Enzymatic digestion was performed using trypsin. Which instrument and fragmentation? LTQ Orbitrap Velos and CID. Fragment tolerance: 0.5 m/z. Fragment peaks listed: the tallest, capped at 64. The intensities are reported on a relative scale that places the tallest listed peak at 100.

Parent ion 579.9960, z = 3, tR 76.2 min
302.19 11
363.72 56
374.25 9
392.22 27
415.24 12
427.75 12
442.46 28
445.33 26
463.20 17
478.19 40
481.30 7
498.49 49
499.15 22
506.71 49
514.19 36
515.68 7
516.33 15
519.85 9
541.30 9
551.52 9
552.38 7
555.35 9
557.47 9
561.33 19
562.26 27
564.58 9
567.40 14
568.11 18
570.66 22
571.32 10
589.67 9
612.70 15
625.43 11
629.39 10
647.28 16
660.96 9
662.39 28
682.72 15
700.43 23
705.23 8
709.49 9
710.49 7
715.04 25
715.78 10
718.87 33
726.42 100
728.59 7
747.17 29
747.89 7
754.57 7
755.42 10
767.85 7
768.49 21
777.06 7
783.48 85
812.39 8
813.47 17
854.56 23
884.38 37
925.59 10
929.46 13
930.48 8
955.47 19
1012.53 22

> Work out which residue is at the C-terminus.
Lysine, symbol K.

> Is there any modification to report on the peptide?
No modification to report.

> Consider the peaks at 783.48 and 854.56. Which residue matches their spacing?
Gap 71.08: alanine (A), residue mass 71.04.

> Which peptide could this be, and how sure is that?
SDVLVDALAAGPLAANLK
Certainty: high

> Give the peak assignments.
y7	726.42
y8	783.48
y7^2	363.72
b11^2	506.71
b10^2	478.19
b9	884.38
b5	514.19
y15^2	718.87
y14^2	662.39
y8^2	392.22
y4	445.33
y9	854.56
b7	700.43
b11	1012.53
y16^2	768.49
b10	955.47
y10^2	463.20
b8	813.47
b14^2	647.28
y5	516.33
y9^2	427.75
b4	415.24
b3	302.19
y6	629.39
y10	925.59
y12^2 or b12^2	555.35
y11^2	519.85
y3	374.25

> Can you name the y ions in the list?
y3, y4, y5, y6, y7, y8, y9, y10, y11, y14, y15 and y16.

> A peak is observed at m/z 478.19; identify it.
What appears at m/z 478.19 is b10^2, namely the first 10 residues (SDVLVDALAA), charge 2+.